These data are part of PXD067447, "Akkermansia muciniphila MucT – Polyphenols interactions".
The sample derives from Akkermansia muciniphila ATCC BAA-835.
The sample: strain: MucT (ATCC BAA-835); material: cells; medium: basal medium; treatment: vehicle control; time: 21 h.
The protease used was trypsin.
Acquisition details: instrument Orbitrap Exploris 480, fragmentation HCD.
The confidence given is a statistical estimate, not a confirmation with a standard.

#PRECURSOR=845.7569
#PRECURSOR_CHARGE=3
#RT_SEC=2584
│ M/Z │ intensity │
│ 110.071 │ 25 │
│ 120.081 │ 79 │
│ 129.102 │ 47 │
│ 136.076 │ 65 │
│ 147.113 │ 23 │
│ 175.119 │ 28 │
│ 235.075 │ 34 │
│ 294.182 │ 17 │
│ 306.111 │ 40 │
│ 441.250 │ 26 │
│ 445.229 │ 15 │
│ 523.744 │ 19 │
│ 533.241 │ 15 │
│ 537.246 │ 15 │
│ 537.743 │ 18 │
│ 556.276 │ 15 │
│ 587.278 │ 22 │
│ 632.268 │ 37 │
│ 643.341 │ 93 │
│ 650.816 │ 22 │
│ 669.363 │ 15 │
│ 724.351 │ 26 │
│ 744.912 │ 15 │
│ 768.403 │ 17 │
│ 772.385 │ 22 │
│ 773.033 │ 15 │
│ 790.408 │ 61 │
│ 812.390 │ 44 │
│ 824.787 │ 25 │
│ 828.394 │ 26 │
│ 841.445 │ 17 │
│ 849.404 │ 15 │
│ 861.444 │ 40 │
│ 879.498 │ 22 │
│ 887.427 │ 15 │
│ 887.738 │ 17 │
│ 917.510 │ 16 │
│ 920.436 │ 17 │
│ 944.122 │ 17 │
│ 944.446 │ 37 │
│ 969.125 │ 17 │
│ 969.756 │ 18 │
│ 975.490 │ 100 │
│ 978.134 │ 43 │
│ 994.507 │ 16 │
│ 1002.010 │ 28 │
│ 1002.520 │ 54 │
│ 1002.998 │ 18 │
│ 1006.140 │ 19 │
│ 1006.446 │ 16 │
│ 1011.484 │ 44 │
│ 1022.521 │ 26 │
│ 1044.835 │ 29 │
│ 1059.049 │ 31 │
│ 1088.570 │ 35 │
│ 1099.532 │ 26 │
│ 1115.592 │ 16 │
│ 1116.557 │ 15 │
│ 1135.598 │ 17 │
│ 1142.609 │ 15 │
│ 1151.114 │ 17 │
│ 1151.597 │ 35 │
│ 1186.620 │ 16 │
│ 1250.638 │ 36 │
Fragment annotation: imm. F 120.081, y1 175.119, b2 235.075, b3 306.111, b5 533.241, b10++ 537.246, b10++ isotope 537.743, y5 643.341, b12++ 650.816, b13++ 724.351, y6-H2O 772.385, y6 790.408, y7 861.444, y8 975.490, y17++ 1002.010, y17++ isotope 1002.520, y18++ 1059.049, y9 1088.570, y19++ 1115.592, y20-NH3++ 1142.609, y20++ 1151.114
Best candidate: SM[Oxidation]ALNPDRATLNFLNAFPEEIR, probability 0.90
Elemental formula: C111H175N31O35S
Bonds covered: 12 of 21
From protein: Non-specific serine/threonine protein kinase (Amuc_1769, B2UMN1)
Organism: Akkermansia muciniphila
Neutral mass: 2534.249 Da
Order taken from the database: S1-M2, P6-T10, L11-N12, P18-I21